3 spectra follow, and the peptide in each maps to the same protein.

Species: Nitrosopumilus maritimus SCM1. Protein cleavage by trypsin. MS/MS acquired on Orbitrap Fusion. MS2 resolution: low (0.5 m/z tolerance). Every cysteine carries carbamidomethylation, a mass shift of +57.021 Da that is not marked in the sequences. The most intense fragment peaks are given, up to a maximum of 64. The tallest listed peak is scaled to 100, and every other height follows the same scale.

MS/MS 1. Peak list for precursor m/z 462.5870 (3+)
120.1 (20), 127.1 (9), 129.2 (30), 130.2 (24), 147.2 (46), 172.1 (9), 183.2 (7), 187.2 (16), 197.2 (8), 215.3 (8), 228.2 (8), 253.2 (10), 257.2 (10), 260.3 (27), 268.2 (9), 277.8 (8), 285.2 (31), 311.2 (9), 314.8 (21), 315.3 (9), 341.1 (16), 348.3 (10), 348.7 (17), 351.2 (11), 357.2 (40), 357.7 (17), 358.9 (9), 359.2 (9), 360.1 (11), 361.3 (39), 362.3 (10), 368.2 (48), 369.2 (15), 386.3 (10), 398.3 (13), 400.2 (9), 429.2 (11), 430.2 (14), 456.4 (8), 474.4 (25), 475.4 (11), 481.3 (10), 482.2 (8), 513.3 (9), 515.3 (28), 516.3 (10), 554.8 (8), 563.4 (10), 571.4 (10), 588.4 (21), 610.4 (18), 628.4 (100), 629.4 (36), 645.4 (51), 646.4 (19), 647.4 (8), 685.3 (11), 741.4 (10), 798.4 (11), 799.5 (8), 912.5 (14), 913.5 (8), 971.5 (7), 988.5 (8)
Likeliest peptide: LFHDDLGNLTIK
P(correct): 0.99
Other contenders: -
Identified fragments: imm(F) (120.1); y1-H2O (129.2); y1 (147.2); b4^2 (257.2); y2 (260.3); y3 (361.3); y3 iso1 (362.3); b3 (398.3); y4-H2O (456.4); y4 (474.4); y4 iso1 (475.4); b4 or b9^2 (513.3); y10^2 (563.4); y5-NH3 (571.4); y5 (588.4); b5-H2O (610.4); b5 (628.4); b5 iso1 (629.4); y6 (645.4); y6 iso1 (646.4); b6 (741.4); b7 (798.4); b8 (912.5); b8 iso1 (913.5); y9-NH3 (971.5); y9 (988.5)

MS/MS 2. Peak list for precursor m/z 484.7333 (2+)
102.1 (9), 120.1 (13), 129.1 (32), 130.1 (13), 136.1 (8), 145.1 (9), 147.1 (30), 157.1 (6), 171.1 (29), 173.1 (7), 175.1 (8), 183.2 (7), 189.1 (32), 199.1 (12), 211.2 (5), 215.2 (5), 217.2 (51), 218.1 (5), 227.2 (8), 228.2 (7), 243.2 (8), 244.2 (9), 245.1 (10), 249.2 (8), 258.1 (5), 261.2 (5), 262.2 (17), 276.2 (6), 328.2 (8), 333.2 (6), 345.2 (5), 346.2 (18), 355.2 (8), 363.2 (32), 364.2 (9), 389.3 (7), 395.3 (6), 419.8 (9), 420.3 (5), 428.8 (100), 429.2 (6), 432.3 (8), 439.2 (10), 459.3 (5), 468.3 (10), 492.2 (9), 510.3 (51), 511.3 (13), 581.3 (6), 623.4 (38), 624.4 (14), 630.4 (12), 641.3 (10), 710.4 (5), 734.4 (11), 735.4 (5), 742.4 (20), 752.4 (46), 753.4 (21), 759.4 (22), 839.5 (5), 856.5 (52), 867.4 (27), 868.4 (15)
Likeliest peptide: TDEIFTDK
P(correct): 0.99
Other contenders: -
Identified fragments: imm(F) (120.1); y1-H2O (129.1); y1 (147.1); a2 (189.1); b2-H2O (199.1); b2 (217.2); y2-H2O (244.2); y2-NH3 (245.1); y2 (262.2); b3-H2O (328.2); y3-H2O (345.2); b3 (346.2); y3 (363.2); y3 iso1 (364.2); b4 (459.3); y4-H2O (492.2); y4 (510.3); y4 iso1 (511.3); y5 (623.4); y5 iso1 (624.4); y6-H2O (734.4); y6 (752.4); y6 iso1 (753.4); y7 (867.4); y7 iso1 (868.4)

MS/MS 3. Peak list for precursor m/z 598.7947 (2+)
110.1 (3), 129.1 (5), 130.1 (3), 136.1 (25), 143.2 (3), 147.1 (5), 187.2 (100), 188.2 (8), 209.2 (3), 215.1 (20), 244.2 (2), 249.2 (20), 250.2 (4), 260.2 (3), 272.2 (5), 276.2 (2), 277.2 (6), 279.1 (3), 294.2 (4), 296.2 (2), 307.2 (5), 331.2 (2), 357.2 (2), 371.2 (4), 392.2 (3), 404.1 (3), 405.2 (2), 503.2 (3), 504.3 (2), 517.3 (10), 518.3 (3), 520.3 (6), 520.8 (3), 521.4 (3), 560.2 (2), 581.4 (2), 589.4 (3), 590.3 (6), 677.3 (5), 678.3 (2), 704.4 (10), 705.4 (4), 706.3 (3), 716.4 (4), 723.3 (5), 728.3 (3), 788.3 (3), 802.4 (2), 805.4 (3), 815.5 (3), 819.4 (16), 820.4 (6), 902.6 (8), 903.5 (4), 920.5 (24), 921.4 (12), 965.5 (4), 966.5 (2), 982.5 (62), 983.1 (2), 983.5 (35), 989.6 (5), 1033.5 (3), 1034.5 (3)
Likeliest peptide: TIYDNSNEIK
P(correct): 0.99
Other contenders: -
Identified fragments: y1-H2O (129.1); imm(Y) (136.1); y1 (147.1); a2 (187.2); b2 (215.1); y2 (260.2); y3-H2O (371.2); y4 (503.2); b5-H2O (589.4); b6-NH3 (677.3); b6-NH3 iso1 (678.3); y6 (704.4); y6 iso1 (705.4); y7-NH3 (802.4); y7 (819.4); y7 iso1 (820.4); b8-NH3 (920.5); b8-NH3 iso1 (921.4); y8-NH3 (965.5); y8-NH3 iso1 (966.5); y8 (982.5); b9-NH3 (1033.5); b9-NH3 iso1 (1034.5)

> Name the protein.
Uncharacterized protein (Nmar_1676, A9A2P5).

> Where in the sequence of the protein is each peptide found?
LFHDDLGNLTIK (94-105), TIYDNSNEIK (106-115), TDEIFTDK (345-352).

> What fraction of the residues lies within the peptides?
Of 573 residues, they cover 30 (5%).